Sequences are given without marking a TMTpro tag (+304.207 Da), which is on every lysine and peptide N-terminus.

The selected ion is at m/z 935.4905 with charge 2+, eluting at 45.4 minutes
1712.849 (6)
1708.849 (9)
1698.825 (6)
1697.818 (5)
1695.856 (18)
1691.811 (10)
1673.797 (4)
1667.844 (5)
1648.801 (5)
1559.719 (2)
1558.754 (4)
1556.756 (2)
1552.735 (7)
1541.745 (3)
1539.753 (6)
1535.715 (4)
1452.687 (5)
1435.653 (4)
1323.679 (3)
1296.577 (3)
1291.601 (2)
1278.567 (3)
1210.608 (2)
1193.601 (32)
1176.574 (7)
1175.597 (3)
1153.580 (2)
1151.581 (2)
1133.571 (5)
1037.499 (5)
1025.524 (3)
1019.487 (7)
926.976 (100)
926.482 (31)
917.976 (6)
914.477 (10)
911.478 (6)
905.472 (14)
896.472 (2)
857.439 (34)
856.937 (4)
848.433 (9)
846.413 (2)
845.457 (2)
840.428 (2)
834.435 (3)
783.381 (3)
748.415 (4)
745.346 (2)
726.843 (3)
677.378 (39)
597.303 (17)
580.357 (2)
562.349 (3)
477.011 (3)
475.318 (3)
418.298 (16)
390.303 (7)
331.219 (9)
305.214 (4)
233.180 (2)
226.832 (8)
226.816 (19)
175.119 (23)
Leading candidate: IGSDAYNQGLSERR (prob. 99%)
Mods: only the fixed ones
Cleavages seen: 12 of 13
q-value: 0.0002
Observed mass: 1868.966 Da
Order not fixed by the main ion series: S11-E12
Peak labels:
1712.849 (6) = unassigned
1708.849 (9) = unassigned
1698.825 (6) = unassigned
1697.818 (5) = unassigned
1695.856 (18) = b13
1691.811 (10) = unassigned
1673.797 (4) = unassigned
1667.844 (5) = unassigned
1648.801 (5) = unassigned
1559.719 (2) = unassigned
1558.754 (4) = unassigned
1556.756 (2) = unassigned
1552.735 (7) = unassigned
1541.745 (3) = unassigned
1539.753 (6) = b12
1535.715 (4) = unassigned
1452.687 (5) = y13
1435.653 (4) = y13-NH3
1323.679 (3) = b10
1296.577 (3) = unassigned
1291.601 (2) = y11-NH3
1278.567 (3) = unassigned
1210.608 (2) = b9
1193.601 (32) = y10
1176.574 (7) = y10-NH3
1175.597 (3) = y10-H2O
1153.580 (2) = b8
1151.581 (2) = unassigned
1133.571 (5) = unassigned
1037.499 (5) = unassigned
1025.524 (3) = b7
1019.487 (7) = unassigned
926.976 (100) = precursor-NH3++
926.482 (31) = precursor-H2O++
917.976 (6) = unassigned
914.477 (10) = unassigned
911.478 (6) = b6
905.472 (14) = unassigned
896.472 (2) = unassigned
857.439 (34) = unassigned
856.937 (4) = unassigned
848.433 (9) = b13++
846.413 (2) = unassigned
845.457 (2) = y7
840.428 (2) = unassigned
834.435 (3) = unassigned
783.381 (3) = unassigned
748.415 (4) = b5
745.346 (2) = unassigned
726.843 (3) = y13++
677.378 (39) = b4
597.303 (17) = y10++
580.357 (2) = unassigned
562.349 (3) = b3
477.011 (3) = unassigned
475.318 (3) = b2
418.298 (16) = b1
390.303 (7) = a1
331.219 (9) = y2
305.214 (4) = whole tag
233.180 (2) = unassigned
226.832 (8) = unassigned
226.816 (19) = unassigned
175.119 (23) = y1

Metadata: The protein sample was treated with trypsin for digestion. The instrument was Orbitrap Fusion Lumos.